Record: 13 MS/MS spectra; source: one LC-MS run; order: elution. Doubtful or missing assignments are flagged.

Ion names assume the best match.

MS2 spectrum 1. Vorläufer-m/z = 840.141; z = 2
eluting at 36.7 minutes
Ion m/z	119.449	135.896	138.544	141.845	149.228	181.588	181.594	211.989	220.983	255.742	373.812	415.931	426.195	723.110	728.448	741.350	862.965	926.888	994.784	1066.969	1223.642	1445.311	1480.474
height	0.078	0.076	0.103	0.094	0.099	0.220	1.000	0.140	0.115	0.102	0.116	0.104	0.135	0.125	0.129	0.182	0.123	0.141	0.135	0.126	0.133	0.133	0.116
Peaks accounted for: none
Possible sequences: unknown
Measured neutral mass: 1678.267 Da

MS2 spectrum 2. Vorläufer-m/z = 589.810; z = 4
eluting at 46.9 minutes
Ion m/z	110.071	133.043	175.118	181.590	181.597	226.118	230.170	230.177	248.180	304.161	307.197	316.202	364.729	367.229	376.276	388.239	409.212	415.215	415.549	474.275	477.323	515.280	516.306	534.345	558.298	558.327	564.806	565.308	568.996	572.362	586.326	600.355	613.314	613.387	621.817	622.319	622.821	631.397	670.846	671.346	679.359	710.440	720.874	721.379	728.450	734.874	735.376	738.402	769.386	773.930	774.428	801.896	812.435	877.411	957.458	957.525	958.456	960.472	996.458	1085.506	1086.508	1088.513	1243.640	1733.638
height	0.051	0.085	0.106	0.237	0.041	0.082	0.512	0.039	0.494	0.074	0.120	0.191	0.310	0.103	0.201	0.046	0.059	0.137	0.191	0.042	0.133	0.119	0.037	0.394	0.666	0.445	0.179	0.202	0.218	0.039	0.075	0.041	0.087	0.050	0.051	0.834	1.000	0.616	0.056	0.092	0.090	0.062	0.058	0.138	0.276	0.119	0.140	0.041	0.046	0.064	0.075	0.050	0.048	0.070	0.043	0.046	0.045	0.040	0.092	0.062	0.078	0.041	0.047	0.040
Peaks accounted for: none
Possible sequences: unassigned
Measured neutral mass: 2355.211 Da

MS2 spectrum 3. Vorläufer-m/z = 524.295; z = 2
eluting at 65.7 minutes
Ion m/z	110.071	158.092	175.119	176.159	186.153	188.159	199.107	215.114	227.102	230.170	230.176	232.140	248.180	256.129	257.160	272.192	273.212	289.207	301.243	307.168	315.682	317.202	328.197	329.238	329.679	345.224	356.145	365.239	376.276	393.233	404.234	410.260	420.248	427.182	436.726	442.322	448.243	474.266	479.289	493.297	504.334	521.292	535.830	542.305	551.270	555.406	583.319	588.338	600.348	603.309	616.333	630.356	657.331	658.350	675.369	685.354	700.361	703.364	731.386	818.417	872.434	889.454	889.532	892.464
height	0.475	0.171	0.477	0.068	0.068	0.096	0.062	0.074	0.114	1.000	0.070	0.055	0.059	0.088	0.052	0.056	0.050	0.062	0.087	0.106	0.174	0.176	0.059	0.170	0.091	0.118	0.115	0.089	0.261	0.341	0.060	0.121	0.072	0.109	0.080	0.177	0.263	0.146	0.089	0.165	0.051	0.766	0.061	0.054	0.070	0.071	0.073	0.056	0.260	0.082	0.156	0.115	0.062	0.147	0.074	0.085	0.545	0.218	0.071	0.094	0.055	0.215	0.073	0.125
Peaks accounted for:
  158.092 y1-NH3
  175.119 y1
  215.114 y2-NH3
  230.170 cleaved tag
  232.140 y2
  256.129 internal SAP
  328.197 y3-NH3
  345.224 y3
  420.248 a2
  448.243 b2
  583.319 y6-NH3
  588.338 a4
  600.348 y6
  616.333 b4
  675.369 a5
  685.354 b5-H2O
  703.364 b5
Possible sequences:
1. (+229.16)-MSAPSLGR (50%)
2. (+229.16)-SMAPSLGR (10%)
The peaks leave doubt about the order of one residue pair.
Measured neutral mass: 1046.575 Da
Another precursor seems to contribute: (+229.16)-YQHVDPEEAVR, charge 3, m/z 524.61; its peaks: y4 474.266, b2 521.292, y5 603.309, b3 658.350, y6 700.361

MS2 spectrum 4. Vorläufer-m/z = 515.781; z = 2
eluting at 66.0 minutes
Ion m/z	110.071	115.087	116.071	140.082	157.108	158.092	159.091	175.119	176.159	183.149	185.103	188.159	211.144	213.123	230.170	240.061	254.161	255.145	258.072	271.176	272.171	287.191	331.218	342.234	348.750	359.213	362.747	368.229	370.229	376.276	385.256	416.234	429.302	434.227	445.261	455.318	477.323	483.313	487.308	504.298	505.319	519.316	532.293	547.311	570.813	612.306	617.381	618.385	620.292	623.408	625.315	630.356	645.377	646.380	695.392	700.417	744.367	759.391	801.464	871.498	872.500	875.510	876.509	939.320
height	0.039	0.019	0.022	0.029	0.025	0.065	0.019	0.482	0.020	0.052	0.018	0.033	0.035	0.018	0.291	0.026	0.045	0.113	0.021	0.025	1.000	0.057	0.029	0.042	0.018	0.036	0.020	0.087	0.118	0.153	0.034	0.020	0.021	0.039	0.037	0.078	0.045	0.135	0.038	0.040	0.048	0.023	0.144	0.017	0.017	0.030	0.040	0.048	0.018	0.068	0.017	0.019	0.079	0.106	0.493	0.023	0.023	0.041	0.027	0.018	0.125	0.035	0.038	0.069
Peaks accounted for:
  157.108 y1-H2O
  158.092 y1-NH3
  175.119 y1
  230.170 cleaved tag
  254.161 y2-H2O
  255.145 y2-NH3
  272.171 y2
  287.191 b1
  370.229 b2-CH4SO
  434.227 b2
  483.313 b3-CH4SO
  519.316 a3
  547.311 b3
  695.392 b5-CH4SO
  744.367 y6
  759.391 b5
Possible sequences:
1. (+229.16)-GM(+15.99)LPDPR (60%)
Measured neutral mass: 1029.547 Da

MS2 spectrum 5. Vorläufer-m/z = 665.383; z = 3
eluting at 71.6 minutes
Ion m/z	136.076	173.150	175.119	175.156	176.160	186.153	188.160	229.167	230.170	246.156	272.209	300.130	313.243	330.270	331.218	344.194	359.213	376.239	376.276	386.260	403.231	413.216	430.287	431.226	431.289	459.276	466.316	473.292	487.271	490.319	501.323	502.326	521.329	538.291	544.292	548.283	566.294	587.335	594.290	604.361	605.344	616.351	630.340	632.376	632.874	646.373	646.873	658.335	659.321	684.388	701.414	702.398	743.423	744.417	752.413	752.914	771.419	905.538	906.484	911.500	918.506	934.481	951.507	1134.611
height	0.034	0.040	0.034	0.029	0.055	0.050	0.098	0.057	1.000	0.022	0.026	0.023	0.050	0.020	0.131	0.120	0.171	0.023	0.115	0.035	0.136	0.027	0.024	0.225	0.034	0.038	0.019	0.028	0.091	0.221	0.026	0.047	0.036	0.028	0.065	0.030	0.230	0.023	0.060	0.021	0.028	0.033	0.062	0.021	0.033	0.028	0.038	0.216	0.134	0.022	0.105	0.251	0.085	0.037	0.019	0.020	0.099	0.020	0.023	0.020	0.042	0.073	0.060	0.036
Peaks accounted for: none
Possible sequences: none found
Measured neutral mass: 1993.127 Da

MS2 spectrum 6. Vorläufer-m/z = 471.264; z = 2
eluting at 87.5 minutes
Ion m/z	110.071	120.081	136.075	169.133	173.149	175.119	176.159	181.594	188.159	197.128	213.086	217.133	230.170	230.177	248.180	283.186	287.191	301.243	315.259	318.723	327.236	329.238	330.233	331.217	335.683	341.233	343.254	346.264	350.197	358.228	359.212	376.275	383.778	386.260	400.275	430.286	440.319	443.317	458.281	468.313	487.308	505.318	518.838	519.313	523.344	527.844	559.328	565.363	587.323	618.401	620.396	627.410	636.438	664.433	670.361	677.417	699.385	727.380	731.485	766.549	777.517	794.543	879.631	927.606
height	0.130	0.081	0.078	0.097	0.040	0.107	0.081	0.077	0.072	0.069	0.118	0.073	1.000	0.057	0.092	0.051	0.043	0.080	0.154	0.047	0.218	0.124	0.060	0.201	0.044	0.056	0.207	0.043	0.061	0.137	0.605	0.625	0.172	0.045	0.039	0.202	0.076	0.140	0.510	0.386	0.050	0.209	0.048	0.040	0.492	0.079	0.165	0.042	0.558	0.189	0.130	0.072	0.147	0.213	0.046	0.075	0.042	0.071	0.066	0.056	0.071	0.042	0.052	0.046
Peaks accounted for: none
Possible sequences: no confident match
Measured neutral mass: 940.513 Da

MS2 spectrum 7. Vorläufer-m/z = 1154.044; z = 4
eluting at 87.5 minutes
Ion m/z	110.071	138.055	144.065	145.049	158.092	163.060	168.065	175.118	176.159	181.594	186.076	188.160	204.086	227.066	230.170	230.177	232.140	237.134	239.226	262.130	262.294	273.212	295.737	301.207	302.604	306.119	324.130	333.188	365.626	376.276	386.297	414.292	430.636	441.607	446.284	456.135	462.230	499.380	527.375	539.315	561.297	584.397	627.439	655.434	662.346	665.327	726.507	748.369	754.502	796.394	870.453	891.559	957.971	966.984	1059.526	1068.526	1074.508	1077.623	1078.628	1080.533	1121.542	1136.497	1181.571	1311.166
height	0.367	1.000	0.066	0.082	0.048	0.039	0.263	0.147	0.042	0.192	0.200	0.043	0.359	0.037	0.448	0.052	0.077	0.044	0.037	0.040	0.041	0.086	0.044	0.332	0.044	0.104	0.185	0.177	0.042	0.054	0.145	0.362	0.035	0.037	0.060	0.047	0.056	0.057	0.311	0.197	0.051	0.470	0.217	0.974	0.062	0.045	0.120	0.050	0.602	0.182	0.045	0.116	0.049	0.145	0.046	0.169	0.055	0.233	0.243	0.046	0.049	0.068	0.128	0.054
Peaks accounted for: none
Possible sequences: no peptide assigned
Measured neutral mass: 4612.147 Da

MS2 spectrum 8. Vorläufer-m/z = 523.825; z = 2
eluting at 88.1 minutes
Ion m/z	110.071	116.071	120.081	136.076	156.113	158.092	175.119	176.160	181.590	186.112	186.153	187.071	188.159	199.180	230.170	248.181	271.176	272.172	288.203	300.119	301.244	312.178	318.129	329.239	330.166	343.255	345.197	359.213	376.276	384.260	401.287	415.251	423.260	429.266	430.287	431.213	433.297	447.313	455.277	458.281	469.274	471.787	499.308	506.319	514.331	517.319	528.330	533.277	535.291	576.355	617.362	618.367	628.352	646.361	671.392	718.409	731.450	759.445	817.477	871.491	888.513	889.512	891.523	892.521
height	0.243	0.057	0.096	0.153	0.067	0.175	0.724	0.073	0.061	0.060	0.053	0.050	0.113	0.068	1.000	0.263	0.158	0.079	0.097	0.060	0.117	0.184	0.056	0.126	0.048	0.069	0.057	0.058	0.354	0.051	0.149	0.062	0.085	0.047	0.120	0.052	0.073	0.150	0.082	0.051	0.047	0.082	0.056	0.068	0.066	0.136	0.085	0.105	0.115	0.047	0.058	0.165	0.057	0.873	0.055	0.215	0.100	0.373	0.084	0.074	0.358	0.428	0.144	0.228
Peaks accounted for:
  158.092 y1-NH3
  175.119 y1
  230.170 cleaved tag
  271.176 y2-NH3
  288.203 y2
  300.119 internal TSE-H2O
  301.244 a1
  318.129 internal TSE
  329.239 b1
  330.166 internal SEL
  384.260 y3-NH3
  401.287 y3
  430.287 b2
  431.213 internal TSEL
  499.308 b3-H2O
  517.319 b3
  617.362 y5
  618.367 a4
  628.352 b4-H2O
  646.361 b4
  718.409 y6
  731.450 a5
  759.445 b5
Possible sequences:
1. (+229.16)-VTSELLR (85%)
Measured neutral mass: 1045.635 Da

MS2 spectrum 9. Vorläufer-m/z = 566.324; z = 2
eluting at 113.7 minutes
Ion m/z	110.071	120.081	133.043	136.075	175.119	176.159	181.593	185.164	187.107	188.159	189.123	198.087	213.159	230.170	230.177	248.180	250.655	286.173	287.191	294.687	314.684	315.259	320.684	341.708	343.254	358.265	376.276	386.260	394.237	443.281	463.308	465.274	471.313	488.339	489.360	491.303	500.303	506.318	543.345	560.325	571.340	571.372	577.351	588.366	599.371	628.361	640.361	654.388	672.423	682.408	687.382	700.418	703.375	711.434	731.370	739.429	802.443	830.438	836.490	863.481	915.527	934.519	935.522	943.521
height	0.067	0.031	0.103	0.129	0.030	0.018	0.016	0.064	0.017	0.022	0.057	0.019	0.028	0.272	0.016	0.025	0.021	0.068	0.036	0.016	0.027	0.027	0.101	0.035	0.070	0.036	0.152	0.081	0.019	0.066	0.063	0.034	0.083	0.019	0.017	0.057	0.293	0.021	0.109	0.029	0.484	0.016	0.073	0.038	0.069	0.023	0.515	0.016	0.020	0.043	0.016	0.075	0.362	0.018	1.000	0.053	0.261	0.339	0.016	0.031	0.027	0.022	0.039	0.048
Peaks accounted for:
  133.043 imm C(cam)
  185.164 internal VL-CO
  189.123 y2
  213.159 internal VL
  230.170 cleaved tag
  287.191 b1
  358.265 a2
  386.260 b2
  443.281 b3
  500.303 b4
  543.345 a5
  571.340 b5
  703.375 a6
  731.370 b6
  802.443 a7
  830.438 b7
  915.527 a8
  943.521 b8
Possible sequences:
1. (+229.16)-GVGGAC(+57.02)VLVA (95%)
Measured neutral mass: 1130.633 Da
Another precursor seems to contribute: (+229.16)-LQQTYAALNSK(+229.16), charge 3, m/z 565.67; its peaks: y1 376.276, y2 463.308, b2 471.313, y3 577.351, b3 599.371, b4 700.418, b5 863.481, b6 934.519

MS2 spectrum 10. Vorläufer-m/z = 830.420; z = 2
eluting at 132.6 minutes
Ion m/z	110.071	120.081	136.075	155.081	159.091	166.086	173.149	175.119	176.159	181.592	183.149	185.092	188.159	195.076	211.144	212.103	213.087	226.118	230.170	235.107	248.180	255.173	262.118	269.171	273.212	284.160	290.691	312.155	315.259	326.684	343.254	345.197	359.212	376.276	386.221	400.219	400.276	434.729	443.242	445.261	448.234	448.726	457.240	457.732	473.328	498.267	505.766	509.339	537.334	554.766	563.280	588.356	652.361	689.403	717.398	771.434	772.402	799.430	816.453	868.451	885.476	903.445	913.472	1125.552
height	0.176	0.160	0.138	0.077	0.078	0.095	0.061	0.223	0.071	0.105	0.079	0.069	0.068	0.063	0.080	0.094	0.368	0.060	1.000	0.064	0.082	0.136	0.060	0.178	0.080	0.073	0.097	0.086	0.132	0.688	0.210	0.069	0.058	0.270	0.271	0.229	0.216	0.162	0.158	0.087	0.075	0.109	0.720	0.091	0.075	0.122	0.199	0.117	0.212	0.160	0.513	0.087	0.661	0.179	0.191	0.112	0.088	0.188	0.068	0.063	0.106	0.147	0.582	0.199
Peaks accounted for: none
Possible sequences: unassigned
Measured neutral mass: 1658.825 Da

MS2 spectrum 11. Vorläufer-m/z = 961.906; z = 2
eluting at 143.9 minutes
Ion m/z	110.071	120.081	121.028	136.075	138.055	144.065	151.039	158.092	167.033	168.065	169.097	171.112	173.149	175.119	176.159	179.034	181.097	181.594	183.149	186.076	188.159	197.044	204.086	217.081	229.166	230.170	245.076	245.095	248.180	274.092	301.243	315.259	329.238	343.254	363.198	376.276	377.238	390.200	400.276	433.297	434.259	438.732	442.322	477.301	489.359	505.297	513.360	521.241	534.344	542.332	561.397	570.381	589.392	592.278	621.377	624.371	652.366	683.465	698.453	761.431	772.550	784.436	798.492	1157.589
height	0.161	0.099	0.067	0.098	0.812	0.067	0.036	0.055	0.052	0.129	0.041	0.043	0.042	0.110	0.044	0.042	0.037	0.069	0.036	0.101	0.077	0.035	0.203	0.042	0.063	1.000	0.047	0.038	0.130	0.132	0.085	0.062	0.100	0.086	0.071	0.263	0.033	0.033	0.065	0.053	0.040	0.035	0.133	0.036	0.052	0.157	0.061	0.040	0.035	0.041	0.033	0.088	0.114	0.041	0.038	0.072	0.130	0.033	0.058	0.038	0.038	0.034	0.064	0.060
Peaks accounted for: none
Possible sequences: no reliable match
Measured neutral mass: 1921.797 Da

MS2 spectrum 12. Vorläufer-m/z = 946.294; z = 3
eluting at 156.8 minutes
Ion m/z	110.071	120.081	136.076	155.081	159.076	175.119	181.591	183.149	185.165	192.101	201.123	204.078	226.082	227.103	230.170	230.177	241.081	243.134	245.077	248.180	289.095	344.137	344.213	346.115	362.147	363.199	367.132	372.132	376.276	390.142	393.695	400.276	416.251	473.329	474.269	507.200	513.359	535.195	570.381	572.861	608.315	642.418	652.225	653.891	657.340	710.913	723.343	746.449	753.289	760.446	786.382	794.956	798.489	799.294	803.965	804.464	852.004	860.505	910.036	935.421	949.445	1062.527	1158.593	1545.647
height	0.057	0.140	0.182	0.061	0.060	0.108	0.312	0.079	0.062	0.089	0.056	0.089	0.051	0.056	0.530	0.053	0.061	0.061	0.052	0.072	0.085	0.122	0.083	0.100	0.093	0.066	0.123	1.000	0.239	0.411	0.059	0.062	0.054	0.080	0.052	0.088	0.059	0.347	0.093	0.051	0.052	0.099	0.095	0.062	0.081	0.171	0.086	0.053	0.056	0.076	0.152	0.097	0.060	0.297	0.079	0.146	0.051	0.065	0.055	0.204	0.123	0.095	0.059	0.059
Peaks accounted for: none
Possible sequences: no reliable match
Measured neutral mass: 2835.860 Da

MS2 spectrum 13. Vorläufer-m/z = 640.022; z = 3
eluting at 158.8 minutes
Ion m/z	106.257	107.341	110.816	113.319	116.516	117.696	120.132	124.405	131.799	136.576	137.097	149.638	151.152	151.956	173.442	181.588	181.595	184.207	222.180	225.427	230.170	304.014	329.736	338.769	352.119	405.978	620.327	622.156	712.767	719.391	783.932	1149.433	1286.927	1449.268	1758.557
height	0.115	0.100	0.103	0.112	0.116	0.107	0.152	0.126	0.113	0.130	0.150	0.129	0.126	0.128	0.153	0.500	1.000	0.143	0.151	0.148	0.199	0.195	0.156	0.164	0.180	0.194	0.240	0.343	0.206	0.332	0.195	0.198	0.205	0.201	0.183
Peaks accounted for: none
Possible sequences: unknown
Measured neutral mass: 1917.044 Da

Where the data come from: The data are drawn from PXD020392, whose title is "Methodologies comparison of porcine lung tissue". Sample organism: Sus scrofa domesticus. The sample was digested using trypsin. Data were collected with HCD fragmentation on Orbitrap Fusion Lumos.